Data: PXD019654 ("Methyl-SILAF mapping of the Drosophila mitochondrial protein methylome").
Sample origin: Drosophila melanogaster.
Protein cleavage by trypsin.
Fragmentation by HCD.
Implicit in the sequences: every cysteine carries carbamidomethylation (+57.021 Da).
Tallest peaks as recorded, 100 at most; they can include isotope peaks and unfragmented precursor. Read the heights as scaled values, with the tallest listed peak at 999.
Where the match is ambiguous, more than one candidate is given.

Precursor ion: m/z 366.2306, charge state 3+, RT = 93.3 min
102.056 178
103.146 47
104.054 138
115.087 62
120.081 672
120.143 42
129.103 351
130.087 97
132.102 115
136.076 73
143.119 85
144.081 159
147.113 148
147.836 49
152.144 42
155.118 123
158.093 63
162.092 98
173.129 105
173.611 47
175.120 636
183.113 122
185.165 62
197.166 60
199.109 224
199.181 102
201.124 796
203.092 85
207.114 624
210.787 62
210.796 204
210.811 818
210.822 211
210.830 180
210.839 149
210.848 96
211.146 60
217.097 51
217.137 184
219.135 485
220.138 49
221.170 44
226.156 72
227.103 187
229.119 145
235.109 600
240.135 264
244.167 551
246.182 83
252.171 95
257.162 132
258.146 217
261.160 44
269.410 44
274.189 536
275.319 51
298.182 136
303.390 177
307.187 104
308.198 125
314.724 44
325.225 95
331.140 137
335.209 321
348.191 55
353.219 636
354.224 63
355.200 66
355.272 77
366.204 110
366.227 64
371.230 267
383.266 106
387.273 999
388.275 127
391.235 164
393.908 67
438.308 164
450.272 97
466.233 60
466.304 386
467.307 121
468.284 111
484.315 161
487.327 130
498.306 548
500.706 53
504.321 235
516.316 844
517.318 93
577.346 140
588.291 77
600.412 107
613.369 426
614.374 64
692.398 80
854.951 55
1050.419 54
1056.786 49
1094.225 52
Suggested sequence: EKLLPELVR 0.99
Formula: C50H89N13O14
Calculated monoisotopic mass: 1095.6652 Da
Mass error: +4.3 ppm
Matched intensity: 38%
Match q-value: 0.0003
Protein match: GH17623p (CG3364, Q7K332)
Protein positions: 231-239
Order not fixed by the main ion series: E1-K2
Assigned peaks:
387.273: y3+
516.316: y4+
175.120: y1+
353.219: b3-H2O+
498.306: y4-H2O+
274.189: y2+
613.369: y5+
466.304: b4-H2O+
371.230: b3+
240.135: b2-H2O+
258.146: b2+
102.056: a1+
484.315: b4+
298.182: y5-H2O++
257.162: y2-NH3+
388.275: y3+ 13C
467.307: b4-H2O+ 13C
307.187: y5++
517.318: y4+ 13C
692.398: b6-H2O+
355.272: int(KLL)
614.374: y5+ 13C
158.093: y1-NH3+
354.224: b3-H2O+ 13C